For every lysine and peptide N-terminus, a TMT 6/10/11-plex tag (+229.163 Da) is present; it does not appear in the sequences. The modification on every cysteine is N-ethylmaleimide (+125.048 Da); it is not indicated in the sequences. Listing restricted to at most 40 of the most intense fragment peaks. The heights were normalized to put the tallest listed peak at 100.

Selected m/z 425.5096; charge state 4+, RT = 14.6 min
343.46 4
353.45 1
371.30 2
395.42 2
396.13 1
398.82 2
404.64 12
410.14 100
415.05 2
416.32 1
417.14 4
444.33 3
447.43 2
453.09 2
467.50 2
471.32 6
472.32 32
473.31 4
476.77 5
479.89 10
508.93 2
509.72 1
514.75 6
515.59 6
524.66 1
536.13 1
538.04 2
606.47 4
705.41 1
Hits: {"LELRPRPHQAPR": 0.99}
Modifications: only the fixed ones
Monoisotopic mass: 1698.0004 Da
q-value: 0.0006
Protein's organism: Mus musculus
Observed mass: 1698.009 Da
Peaks accounted for: 410.14 y10^3+; 472.32 b2; 404.64 b8-H2O^3+ or y10-NH3^3+; 479.89 y8^2+; 473.31 b2 13C; 444.33 a2; 371.30 b4^2+

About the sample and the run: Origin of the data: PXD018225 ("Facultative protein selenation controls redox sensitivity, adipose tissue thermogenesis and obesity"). The sample derives from Mus musculus. Tissue homogenized with TCEP and iodoacetamide or NEM alkylation, LysC/trypsin digestion, C18 SPE; nanoLC C18 180 min gradient, data-dependent MS/MS on Orbitrap (Fusion/Velos), some experiments with TMT SPS-MS3 quantitation. Proteins were subjected to digestion with trypsin. MS2 spectra: CID, acquired on LTQ Orbitrap Velos. MS2 resolution: low (0.5 m/z tolerance).